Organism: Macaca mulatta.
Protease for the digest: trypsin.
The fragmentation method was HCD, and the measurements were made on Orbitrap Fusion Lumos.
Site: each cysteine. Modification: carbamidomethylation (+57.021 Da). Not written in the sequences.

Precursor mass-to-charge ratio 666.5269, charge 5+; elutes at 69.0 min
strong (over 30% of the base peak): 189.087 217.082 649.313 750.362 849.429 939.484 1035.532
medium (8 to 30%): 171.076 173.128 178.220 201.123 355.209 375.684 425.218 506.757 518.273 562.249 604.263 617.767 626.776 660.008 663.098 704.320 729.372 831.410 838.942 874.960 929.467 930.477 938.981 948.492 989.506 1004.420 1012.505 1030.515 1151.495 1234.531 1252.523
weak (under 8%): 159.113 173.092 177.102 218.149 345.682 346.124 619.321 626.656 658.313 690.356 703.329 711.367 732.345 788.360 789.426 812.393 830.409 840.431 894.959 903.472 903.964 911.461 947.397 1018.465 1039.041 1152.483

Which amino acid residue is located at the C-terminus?
Lysine, written K.

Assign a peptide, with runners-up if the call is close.
SEETKENEGFTVTAEGKGQGTLSVVTMYHAK (firm, 99%)

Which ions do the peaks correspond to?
{"int. TA": 173.092, "a2": 189.087, "y2-NH3": 201.123, "b2": 217.082, "y2": 218.149, "b3": 346.124, "y3": 355.209, "y6 2+": 375.684, "y7 2+": 425.218, "y4": 518.273, "b11-H2O 2+": 617.767, "b11 2+": 626.776, "y5": 649.313, "y19 3+": 660.008, "y6-H2O": 732.345, "y6": 750.362, "y7-H2O": 831.410, "y16 2+": 838.942, "y7": 849.429, "y17-NH3 2+": 894.959, "y17 2+": 903.472, "y8-H2O": 930.477, "y18 2+": 938.981, "b8": 947.397, "y8": 948.492, "y19 2+": 989.506, "b9": 1004.420, "y9": 1035.532, "y20 2+": 1039.041, "b10": 1151.495, "b11-H2O": 1234.531, "b11": 1252.523}